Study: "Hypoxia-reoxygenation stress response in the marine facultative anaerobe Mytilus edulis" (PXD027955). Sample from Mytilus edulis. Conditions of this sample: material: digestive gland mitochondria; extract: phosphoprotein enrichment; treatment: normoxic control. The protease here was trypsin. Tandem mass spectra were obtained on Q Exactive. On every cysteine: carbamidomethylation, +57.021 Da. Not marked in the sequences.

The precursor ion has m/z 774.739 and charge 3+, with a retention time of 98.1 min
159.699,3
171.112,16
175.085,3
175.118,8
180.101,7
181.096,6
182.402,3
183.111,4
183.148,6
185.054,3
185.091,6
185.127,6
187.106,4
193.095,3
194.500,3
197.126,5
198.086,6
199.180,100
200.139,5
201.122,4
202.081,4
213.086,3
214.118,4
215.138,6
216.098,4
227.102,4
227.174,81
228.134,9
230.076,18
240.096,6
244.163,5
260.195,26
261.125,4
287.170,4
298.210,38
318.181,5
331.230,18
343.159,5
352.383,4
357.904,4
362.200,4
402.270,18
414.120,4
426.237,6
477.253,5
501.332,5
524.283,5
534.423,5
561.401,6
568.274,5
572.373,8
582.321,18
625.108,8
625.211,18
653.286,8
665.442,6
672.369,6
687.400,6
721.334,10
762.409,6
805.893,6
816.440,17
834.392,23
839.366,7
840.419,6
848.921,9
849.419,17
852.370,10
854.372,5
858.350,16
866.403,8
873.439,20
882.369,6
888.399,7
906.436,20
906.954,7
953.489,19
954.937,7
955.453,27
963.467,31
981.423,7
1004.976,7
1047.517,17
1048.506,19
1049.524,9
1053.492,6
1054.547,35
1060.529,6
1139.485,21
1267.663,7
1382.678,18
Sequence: LIAVNNSN(+0.98)LDNVTHEDAVAALK (confidence 0.65); else LIAVNN(+0.98)SNLDNVTHEDAVAALK (confidence 0.25)
The site of the modification is ambiguous.
From protein: DLG1 (MEDL_20733, A0A8S3RHZ5) | Residues: 329-350 | Observed mass: 2321.195 Da
Interpreted peaks (first sequence): a2 at 199.180, b2 at 227.174, b3 at 298.210, y10 at 1054.547, y18++ at 963.467, y2 at 260.195, y17++ at 906.436, y20++ at 1048.506, y9 at 953.489, y4 at 402.270, y3 at 331.230, y13 at 1382.678, int DN at 230.076, y8 at 816.440, y16++ at 849.419, int AV at 171.112, y6 at 572.373, y18-NH3++ at 954.937, y12 at 1267.663, int IA at 185.127, y16-H2O++ at 840.419, y15++ at 805.893, y7 at 687.400, int LDN at 343.159, y9++ at 477.253, y5 at 501.332, int VT-H2O at 183.111, int NS at 202.081, int VT at 201.122, int VN at 214.118